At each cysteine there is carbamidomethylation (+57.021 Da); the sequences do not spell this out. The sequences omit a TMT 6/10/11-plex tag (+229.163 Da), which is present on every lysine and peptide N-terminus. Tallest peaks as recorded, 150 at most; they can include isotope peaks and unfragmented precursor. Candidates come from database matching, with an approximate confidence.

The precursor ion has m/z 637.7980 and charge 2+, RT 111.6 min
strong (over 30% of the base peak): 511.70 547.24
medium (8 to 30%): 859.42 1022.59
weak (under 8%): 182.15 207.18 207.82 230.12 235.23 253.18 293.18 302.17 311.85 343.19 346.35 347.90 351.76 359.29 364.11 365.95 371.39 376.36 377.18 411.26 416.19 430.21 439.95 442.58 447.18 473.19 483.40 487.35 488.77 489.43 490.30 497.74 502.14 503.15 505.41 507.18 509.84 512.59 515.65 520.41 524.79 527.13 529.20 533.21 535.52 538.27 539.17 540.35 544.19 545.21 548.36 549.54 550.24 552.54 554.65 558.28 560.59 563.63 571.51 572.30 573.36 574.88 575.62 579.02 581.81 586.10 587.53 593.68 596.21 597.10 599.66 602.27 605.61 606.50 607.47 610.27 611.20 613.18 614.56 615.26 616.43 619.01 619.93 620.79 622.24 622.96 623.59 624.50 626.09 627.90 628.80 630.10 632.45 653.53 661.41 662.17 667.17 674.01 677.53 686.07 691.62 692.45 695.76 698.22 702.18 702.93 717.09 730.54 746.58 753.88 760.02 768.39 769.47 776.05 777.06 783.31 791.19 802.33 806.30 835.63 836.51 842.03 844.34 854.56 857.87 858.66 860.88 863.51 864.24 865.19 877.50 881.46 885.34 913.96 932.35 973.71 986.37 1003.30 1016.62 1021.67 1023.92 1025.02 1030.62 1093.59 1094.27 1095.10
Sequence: ENAWEYAY
Chance of being right: 99%
PTMs: only the fixed ones | Matched intensity: 22% | Backbone bonds with an ion: 4 of 7 | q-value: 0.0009 | From protein: proline--tRNA ligase (PAPYR_8004, A0ABQ8UBN1) | Organism: Paratrimastix pyriformis | Specificity: one end was not made by the enzyme
Interpreted peaks: 253.18: y2 | 416.19: y3 | 545.21: y4 | 730.54: b4 | 859.42: b5 | 1022.59: b6 | 1093.59: b7 | 628.80: parent-H2O²⁺

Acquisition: Sample from Paratrimastix pyriformis. Sample conditions: material: cells; tmt channels: differential centrifugation subcellular fractions (LOPIT). The digesting enzyme was trypsin. For these measurements the instrument was Orbitrap Fusion and fragmentation was done by CID. Expect fragment mass errors of up to 0.5 m/z.